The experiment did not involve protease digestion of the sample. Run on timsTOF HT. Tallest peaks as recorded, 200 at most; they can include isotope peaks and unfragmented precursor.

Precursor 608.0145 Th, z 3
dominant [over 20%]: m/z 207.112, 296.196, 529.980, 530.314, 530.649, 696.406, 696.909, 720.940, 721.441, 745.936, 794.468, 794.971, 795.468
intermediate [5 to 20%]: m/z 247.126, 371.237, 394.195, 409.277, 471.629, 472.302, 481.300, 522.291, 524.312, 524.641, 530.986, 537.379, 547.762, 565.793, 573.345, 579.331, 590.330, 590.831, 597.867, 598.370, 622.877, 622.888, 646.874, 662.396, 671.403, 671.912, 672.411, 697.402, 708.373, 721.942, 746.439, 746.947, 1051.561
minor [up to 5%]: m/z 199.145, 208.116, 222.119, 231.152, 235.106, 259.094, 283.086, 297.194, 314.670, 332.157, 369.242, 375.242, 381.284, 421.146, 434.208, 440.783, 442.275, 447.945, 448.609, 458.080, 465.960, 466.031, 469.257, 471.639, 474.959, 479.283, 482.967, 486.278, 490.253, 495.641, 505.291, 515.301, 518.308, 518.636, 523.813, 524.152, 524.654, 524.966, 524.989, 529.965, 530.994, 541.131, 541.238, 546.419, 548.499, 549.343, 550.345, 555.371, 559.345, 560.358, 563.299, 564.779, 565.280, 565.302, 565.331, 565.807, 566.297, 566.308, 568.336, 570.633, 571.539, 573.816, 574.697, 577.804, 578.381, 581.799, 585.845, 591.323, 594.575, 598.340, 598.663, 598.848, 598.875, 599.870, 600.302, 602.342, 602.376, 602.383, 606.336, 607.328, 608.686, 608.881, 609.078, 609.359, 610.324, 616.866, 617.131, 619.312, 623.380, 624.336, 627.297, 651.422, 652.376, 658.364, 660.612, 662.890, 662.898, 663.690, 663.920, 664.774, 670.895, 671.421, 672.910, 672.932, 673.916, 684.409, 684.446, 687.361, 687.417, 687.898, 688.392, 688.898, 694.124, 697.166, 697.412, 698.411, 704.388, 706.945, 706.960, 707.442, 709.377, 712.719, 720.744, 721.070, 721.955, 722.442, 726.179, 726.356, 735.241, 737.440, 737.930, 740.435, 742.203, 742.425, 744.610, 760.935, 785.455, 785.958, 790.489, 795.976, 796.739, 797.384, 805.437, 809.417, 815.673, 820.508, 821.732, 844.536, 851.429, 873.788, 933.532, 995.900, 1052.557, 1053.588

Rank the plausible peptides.
SFPVVIKNKTWKFVE (prob. 99%)

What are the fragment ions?
207.112 a2, 208.116 a2 isotope, 235.106 b2, 247.126 y2, 296.196 internal PVV, 332.157 b3, 371.237 internal KNK, 394.195 y3, 409.277 internal PVVI, 469.257 y7^2, 522.291 y4, 529.980 y13^3, 530.314 y13^3 isotope, 530.649 y13^3 2nd isotope, 530.986 y13^3 3rd isotope, 537.379 internal PVVIK, 563.299 internal TWKF, 590.330 y9^2, 590.831 y9^2 isotope, 602.342 parent-17^3, 646.874 y10^2, 651.422 internal PVVIKN, 687.898 y11-17^2, 696.406 y11^2, 696.909 y11^2 isotope, 697.412 y11^2 2nd isotope, 708.373 y5, 709.377 y5 isotope, 745.936 y12^2, 746.439 y12^2 isotope, 785.455 y13-18^2, 785.958 y13-17^2, 794.468 y13^2, 794.971 y13^2 isotope, 795.468 y13^2 2nd isotope, 795.976 y13^2 3rd isotope, 809.417 y6, 1051.561 y8, 1052.557 y8 isotope